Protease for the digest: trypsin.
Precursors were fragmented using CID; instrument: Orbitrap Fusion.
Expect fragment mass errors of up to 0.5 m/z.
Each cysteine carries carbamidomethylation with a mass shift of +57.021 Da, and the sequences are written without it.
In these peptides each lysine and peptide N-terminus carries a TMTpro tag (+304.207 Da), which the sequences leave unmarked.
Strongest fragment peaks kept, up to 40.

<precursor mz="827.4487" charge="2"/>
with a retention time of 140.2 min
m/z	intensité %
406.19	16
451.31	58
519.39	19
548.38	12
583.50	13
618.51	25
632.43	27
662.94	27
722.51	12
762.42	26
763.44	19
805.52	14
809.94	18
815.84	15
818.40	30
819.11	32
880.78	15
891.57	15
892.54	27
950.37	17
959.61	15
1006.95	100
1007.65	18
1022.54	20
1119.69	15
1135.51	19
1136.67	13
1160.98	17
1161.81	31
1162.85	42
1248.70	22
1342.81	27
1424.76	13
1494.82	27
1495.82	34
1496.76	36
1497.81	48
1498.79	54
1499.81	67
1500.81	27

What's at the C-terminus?
Arginine [R].

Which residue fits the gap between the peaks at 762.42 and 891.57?
Taking the difference yields 129.15, in agreement with glutamate (E), residue mass 129.04.

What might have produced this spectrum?
TLLMENISSWR, 0.99

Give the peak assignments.
ion	m/z
b1	406.19
b2	519.39
b3	632.43
y6	762.42
precursor-H2O(2+)	818.40
y7	891.57
b5	892.54
y8	1022.54
b7	1119.69
y9	1135.51
y9 iso1	1136.67
y10	1248.70

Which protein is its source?
SH3 domain-binding protein 4 (SH3BP4, Q9P0V3), residues 760 to 770.